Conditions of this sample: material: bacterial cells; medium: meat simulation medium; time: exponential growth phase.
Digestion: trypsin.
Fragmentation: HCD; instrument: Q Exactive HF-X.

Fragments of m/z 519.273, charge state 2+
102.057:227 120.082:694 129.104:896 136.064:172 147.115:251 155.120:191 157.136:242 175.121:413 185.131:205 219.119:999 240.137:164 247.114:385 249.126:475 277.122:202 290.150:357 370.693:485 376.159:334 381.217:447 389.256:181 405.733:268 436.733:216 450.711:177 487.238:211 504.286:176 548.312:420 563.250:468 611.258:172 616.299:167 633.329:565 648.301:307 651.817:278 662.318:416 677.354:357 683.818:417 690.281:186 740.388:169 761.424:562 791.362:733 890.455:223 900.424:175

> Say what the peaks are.
175.121: y1
389.256: y3
504.286: y4
633.329: y5
761.424: y6
381.217: y6^2+
277.122: b2
616.299: y5-17
436.733: y7-18^2+
249.126: a2
102.057: immonium E
120.082: immonium F

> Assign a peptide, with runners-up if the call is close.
{"FEKEDTLR": "99%"}
Probably co-isolated: M(ox)VEVASDDR (2+, m/z 519.24): b2 247.114, y2 290.150, b3 376.159, y5 563.250, y6 662.318, y7 791.362